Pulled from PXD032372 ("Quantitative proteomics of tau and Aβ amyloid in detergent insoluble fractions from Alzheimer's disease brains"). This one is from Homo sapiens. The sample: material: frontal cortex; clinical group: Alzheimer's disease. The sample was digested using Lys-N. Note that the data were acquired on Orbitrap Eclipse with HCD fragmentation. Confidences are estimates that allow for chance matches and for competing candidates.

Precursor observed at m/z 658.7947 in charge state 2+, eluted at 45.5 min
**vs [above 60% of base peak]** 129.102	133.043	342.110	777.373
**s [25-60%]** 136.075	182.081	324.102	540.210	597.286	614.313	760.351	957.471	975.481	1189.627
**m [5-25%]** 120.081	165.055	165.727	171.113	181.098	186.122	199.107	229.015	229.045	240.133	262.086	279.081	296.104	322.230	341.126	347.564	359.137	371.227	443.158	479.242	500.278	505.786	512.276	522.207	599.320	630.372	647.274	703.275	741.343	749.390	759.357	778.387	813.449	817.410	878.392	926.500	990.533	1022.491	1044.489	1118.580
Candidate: KEIENYPTC[Carbamidomethyl]Y
P(correct): 0.99
Calculated monoisotopic mass: 1315.5755 Da; Mass error: -0.5 ppm; Cleavages seen: 6 of 9; Protein match: Gamma-soluble NSF attachment protein (NAPG, Q99747); Position in protein: 185-194
Fragment assignments:
mz,ion
133.043,C(cam) immonium
136.075,Y immonium
171.113,int. PT-CO
181.098,int. PT-H2O
182.081,y1
199.107,int. PT
240.133,b2-H2O
262.086,int. TC[Carbamidomethyl]
324.102,y2-H2O
341.126,int. PTC[Carbamidomethyl]-H2O
342.110,y2
359.137,int. PTC[Carbamidomethyl]
371.227,b3
443.158,y3
479.242,b8-H2O(2+)
540.210,y4
597.286,b5-NH3
614.313,b5
703.275,y5
759.357,b6-H2O
760.351,b6-NH3
777.373,b6
957.471,b8-H2O
975.481,b8